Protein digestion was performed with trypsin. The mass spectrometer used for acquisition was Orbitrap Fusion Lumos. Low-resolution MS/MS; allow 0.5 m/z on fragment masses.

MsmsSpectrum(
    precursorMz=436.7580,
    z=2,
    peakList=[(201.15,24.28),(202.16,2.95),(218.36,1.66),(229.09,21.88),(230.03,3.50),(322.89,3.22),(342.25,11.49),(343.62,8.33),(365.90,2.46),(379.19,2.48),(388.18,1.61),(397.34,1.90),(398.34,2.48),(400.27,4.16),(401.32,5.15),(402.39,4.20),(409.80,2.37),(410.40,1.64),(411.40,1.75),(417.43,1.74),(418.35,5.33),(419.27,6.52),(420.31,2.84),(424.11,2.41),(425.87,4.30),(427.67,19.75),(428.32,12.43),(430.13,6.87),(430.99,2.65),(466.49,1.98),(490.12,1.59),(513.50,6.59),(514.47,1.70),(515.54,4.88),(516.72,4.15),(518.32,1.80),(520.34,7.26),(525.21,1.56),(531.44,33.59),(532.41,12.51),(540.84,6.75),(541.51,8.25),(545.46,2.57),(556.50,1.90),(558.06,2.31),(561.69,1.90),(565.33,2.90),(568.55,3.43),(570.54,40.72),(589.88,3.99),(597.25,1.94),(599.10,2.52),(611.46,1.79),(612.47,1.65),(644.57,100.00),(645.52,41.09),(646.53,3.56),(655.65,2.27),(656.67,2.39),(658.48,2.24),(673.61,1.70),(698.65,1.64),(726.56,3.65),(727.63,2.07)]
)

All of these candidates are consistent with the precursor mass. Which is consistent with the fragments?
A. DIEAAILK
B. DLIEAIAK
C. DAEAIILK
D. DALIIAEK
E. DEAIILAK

The answer is B. For the b and y ions, the match counts are 6 for A, 11 for B, 3 for C, 4 for D and 4 for E.

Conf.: highly likely, 95%
Peak identities: y5+ at 531.44; y6+ at 644.57; b2+ at 229.09; b3+ at 342.25; b7+ at 726.56; y5-H2O+ at 513.50; a2+ or y2-NH3+ at 201.15; precursor-H2O++ at 427.67; y5-H2O+ isotope at 514.47; y5+ isotope at 532.41; y6+ isotope at 645.52; b7+ isotope at 727.63